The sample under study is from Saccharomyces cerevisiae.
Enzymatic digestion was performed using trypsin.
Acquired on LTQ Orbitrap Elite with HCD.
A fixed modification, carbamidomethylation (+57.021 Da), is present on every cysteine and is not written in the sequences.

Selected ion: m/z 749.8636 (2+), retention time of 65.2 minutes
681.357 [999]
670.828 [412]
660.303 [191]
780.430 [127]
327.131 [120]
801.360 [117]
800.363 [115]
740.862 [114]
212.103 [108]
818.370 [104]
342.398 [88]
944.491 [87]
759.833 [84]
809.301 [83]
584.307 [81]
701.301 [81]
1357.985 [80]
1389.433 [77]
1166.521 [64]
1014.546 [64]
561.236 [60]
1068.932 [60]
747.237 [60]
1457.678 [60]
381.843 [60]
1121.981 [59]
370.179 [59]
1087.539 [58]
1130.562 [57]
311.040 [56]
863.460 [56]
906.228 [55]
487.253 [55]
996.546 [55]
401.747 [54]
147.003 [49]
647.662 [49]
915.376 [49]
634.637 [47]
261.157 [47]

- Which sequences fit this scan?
  GTPNDAYVPPPENK, probability 0.99

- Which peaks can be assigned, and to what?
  [(212.103, "int PN"), (261.157, "y2"), (327.131, "int PND"), (487.253, "y4"), (561.236, "int PNDAY"), (584.307, "y5"), (660.303, "int PNDAYV"), (670.828, "y12++"), (681.357, "y6"), (701.301, "b7-H2O"), (740.862, "precursor-H2O++"), (780.430, "y7"), (800.363, "b8-H2O"), (801.360, "b8-H2O iso1"), (818.370, "b8")]

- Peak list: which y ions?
  y2, y4, y5, y6, y7 and y12.

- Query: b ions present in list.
  b8.

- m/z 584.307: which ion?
  mz=584.307; ion=y5; description=the last 5 residues (PPENK), charge 1+